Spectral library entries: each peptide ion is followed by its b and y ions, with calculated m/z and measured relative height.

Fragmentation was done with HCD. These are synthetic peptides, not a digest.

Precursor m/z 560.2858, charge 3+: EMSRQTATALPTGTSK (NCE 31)
590.314 <100> y6, 976.452 <23> b9, 295.661 <20> y6++, 703.398 <13> y7, 875.483 <12> y9
493.262 <11> y5, 774.436 <9> y8, 392.214 <8> y4, 709.884 <8> y14++, 804.367 <7> b7
453.211 <4> b8++, 905.415 <4> b8, 1089.536 <4> b10, 234.145 <3> y2, 733.330 <3> b6
147.113 <2> y1, 352.203 <2> y7++, 367.169 <2> b6++, 946.520 <2> y10, 335.193 <1> y3
402.687 <1> b7++, 488.729 <1> b9++, 632.282 <1> b5

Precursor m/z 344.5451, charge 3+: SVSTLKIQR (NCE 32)
544.357 <100> y4, 416.262 <95> y3, 657.441 <52> y5, 175.119 <37> y1, 303.178 <28> y2
423.264 <19> y7++, 187.108 <15> b2, 272.682 <14> y4++, 329.224 <11> y5++, 379.748 <9> y6++
758.488 <5> y6, 845.520 <2> y7

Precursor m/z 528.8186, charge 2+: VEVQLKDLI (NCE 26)
132.102 <100> y1, 229.118 <69> b2, 828.519 <54> y7, 812.451 <46> b7, 925.535 <44> b8
245.186 <30> y2, 601.392 <29> y5, 729.451 <27> y6, 697.424 <20> b6, 488.308 <19> y4
414.763 <14> y7++, 957.562 <13> y8

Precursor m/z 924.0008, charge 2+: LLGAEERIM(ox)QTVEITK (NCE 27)
248.160 <100> y2, 743.882 <75> b13++, 361.245 <60> y3, 1599.841 <49> b14, 490.287 <43> y4
147.113 <40> y1, 1486.757 <38> b13, 629.827 <34> b11++, 1357.714 <31> b12, 850.948 <25> b15++
679.361 <19> b12++, 810.917 <19> y14++, 682.366 <16> y11++, 882.504 <15> b8, 589.356 <13> y5
1029.540 <13> b9, 227.175 <12> b2, 800.424 <12> b14++, 1258.646 <12> b11, 1363.725 <10> y11
1700.889 <10> b15

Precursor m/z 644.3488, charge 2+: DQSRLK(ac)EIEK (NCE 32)
899.458 <100> b7, 586.835 <92> y9++, 1141.585 <63> b9, 1012.542 <54> b8, 147.113 <52> y1
276.155 <40> y2, 770.416 <26> b6, 389.239 <25> y3, 450.233 <25> b7++, 244.093 <13> b2
385.711 <10> b6++, 518.282 <10> y4, 600.310 <8> b5, 487.226 <7> b4, 1044.605 <7> y8
688.388 <6> y5, 506.775 <5> b8++, 522.806 <5> y8++, 801.472 <5> y6, 571.296 <3> b9++
957.573 <2> y7, 331.125 <1> b3

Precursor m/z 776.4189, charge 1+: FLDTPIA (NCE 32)
300.192 <100> y3, 376.187 <24> b3, 261.160 <23> b2, 477.234 <16> b4, 401.239 <12> y4
203.139 <10> y2, 574.287 <7> b5, 687.371 <2> b6

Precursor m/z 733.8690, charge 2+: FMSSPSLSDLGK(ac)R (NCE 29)
1014.558 <100> y9, 1188.622 <65> y11, 507.783 <57> y9++, 279.116 <33> b2, 717.389 <30> y6
1101.590 <19> y10, 515.330 <17> y4, 917.505 <17> y8, 551.299 <11> y10++, 830.473 <11> y7
366.148 <10> b3, 402.246 <9> y3, 630.357 <9> y5, 175.119 <4> y1, 453.180 <4> b4
594.815 <2> y11++, 1319.662 <2> y12, 345.224 <1> y2, 660.335 <1> y12++